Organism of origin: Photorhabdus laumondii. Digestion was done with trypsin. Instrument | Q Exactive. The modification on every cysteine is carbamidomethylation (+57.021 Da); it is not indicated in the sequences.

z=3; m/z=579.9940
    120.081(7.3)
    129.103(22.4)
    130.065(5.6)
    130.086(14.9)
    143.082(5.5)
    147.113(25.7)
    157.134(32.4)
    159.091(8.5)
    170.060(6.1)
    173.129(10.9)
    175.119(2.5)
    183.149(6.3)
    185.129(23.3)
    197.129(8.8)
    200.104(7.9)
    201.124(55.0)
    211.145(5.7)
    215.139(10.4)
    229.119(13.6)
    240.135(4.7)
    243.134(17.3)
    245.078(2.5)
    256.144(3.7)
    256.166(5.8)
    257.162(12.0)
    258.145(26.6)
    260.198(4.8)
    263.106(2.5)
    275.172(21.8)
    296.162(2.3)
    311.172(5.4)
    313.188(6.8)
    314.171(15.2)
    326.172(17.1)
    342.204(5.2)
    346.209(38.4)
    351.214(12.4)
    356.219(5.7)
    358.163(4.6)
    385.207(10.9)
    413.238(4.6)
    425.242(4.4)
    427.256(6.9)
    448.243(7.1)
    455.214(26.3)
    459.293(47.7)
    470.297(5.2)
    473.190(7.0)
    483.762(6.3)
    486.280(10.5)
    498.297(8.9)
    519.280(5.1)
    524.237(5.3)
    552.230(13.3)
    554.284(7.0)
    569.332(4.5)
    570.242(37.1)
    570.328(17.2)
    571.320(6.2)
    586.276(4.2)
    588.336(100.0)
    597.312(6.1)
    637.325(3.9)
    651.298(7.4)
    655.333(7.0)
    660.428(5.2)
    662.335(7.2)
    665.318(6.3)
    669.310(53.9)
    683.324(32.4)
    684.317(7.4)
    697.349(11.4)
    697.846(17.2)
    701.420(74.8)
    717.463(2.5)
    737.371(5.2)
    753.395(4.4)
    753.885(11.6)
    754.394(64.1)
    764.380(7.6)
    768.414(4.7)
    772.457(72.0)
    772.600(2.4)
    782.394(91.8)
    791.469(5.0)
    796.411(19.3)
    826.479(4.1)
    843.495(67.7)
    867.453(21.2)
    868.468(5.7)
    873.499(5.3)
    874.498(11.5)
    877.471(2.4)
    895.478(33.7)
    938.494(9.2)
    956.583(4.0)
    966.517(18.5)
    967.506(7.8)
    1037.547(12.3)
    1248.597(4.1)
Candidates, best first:
* VPLDEDLLAAIELAQK	98%
Molecular formula: C78H132N18O26; Theoretical neutral mass: 1736.9560 Da; Residues whose order the peaks leave open: V1-P2, L3-D4
Peak labels: y1 = 147.11; y2 = 275.17; y3 = 346.21; y4 = 459.29; y5 = 588.34; y6 = 701.42; y6++ = 351.21; y7 = 772.46; y8 = 843.50; y9 = 956.58; b2 = 197.13; b4 = 425.24; b5 = 554.28; b6 = 669.31; b7 = 782.39; b8 = 895.48; b9 = 966.52; b10 = 1037.55; y1-H2O = 129.10; y1-NH3 = 130.09; y2-H2O = 257.16; y2-NH3 = 258.15; y5-H2O = 570.33; b6-H2O = 651.30; b7-H2O = 764.38; b8-H2O = 877.47; a7 = 754.39; internal AA = 143.08; internal LA-CO = 157.13; internal PL-CO = 183.15; internal LA = 185.13; internal AQ = 200.10; internal LD-CO = 201.12; internal PL = 211.15; internal IE-CO = 215.14; internal LD = 229.12; internal IE = 243.13; internal DE = 245.08; internal LAA = 256.17; internal AIE-H2O = 296.16; internal LAQ = 313.19; internal AIE = 314.17; internal PLD = 326.17; internal DLL = 342.20; internal IEL = 356.22; internal LDE = 358.16; internal AAIE = 385.21; internal DLLA = 413.24; internal AIEL = 427.26; internal PLDE = 455.21; internal LDED = 473.19; internal PLDED = 570.24; internal PLDEDL = 683.32; internal PLDEDL 13C = 684.32; b9 13C = 967.51